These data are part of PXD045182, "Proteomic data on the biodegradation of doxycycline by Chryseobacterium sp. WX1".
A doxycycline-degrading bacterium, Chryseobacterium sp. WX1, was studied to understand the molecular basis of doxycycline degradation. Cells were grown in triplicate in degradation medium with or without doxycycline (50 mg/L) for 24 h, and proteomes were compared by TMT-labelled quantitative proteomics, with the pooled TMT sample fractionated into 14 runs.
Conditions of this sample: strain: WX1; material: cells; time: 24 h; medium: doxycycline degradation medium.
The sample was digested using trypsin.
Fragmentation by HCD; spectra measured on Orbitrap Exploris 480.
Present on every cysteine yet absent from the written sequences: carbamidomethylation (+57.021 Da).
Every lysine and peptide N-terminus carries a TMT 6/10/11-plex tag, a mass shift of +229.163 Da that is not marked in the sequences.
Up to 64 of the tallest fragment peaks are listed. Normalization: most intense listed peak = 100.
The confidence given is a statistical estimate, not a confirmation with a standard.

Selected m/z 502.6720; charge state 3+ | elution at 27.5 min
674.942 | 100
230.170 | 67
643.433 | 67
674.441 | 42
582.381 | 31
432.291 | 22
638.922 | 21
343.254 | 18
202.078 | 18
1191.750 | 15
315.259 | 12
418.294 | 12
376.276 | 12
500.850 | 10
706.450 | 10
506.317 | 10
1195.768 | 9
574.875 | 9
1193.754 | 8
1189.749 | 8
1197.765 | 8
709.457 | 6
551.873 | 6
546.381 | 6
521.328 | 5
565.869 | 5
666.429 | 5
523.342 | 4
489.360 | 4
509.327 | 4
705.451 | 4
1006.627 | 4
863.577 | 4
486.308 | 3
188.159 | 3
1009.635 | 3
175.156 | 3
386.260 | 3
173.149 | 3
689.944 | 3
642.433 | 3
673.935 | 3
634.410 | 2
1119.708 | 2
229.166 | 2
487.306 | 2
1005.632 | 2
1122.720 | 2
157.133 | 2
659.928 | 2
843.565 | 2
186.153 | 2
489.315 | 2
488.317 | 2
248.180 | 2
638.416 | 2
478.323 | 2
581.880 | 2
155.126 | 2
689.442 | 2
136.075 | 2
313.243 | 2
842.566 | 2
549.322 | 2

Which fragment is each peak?
136.075 -> immonium Y | 230.170 -> tag ion | 315.259 -> a1 | 343.254 -> b1 | 376.276 -> y1 | 432.291 -> b3²⁺ | 478.323 -> a2 | 489.360 -> y2 | 500.850 -> y5²⁺ | 506.317 -> b2 | 509.327 -> b5²⁺ | 546.381 -> y3 | 565.869 -> b6²⁺ | 582.381 -> y6²⁺ | 643.433 -> y4 | 863.577 -> b3

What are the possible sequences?
IYKPGLK (high)

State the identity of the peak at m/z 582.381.
The ion y6²⁺ accounts for m/z 582.381: the last 6 residues (YKPGLK), charge 2+.

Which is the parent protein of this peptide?
DNA polymerase I (polA, A0AAD0Z2S9, Chryseobacterium indologenes), residues 153 to 159; it is shared, with other genes numbering 1.